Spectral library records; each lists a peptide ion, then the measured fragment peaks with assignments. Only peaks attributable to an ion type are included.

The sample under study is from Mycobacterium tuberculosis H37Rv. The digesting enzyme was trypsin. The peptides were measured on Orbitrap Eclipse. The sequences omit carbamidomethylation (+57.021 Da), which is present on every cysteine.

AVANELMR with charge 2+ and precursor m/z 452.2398
143.118  52 "a2"
158.092  5 "y1-NH3"
171.113  13 "b2"
175.119  25 "y1"
289.132  4 "y2-NH3"
306.160  8 "y2"
315.131  10 "internal-ANE"
357.179  2 "internal-NEL"
358.186  50 "y6-H2O++"
419.244  11 "y3"
428.216  4 "internal-ANEL"
548.287  9 "y4"
662.329  21 "y5"
716.339  7 "y6-NH3"
733.370  100 "y6"
832.430  3 "y7"
Est. probability: 99%

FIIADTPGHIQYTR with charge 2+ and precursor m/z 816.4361
110.071  10 "Imm-H"
120.081  42 "Imm-F"
136.076  18 "Imm-Y"
175.119  32 "y1"
233.165  74 "a2"
261.160  52 "b2"
288.121  17 "internal-ADT"
300.158  12 "internal-IAD"
374.245  13 "b3"
486.259  22 "y8++"
567.292  12 "y4"
677.355  13 "y12-H2O++"
686.355  21 "y12++"
800.403  11 "y6-NH3"
807.924  11 "p-NH3++"
874.456  15 "y7"
971.509  100 "y8"
1072.560  30 "y9"
1187.587  44 "y10"
1188.590  44 "y10 M+1"
1258.618  37 "y11"
1371.709  15 "y12"
1372.711  21 "y12 M+1"
Est. probability: 90%

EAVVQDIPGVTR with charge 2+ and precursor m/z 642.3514
158.093  12 "y1-NH3"
173.092  22 "a2"
175.119  48 "y1"
183.076  21 "b2-H2O"
201.087  35 "b2"
300.156  30 "b3"
381.216  13 "b4-H2O"
483.770  12 "y9-H2O++"
529.311  100 "y5"
757.423  49 "y7"
885.482  65 "y8"
984.548  54 "y9"
Est. probability: 99%

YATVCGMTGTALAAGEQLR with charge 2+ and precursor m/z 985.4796
133.042  15 "Imm-C(cam)"
136.075  59 "Imm-Y"
158.092  15 "y1-NH3"
175.118  100 "y1"
207.112  38 "a2"
235.107  52 "b2"
258.110  12 "internal-AGE"
271.177  9 "y2-NH3"
288.203  17 "y2"
318.145  79 "b3-H2O"
336.155  41 "b3"
349.101  20 "internal-CGM"
416.261  27 "y3"
417.211  13 "b4-H2O"
535.288  17 "y11-NH3++"
602.328  22 "y5"
673.368  24 "y6"
727.373  9 "y7-NH3"
744.406  42 "y7"
857.492  34 "y8"
928.521  29 "y9"
1029.567  20 "y10"
1086.598  59 "y11"
1169.614  11 "y12-H2O"
1187.643  60 "y12"
1318.696  11 "y13"
1319.694  14 "y13 M+1"
1375.711  46 "y14"
1535.743  25 "y15"
Est. probability: 99%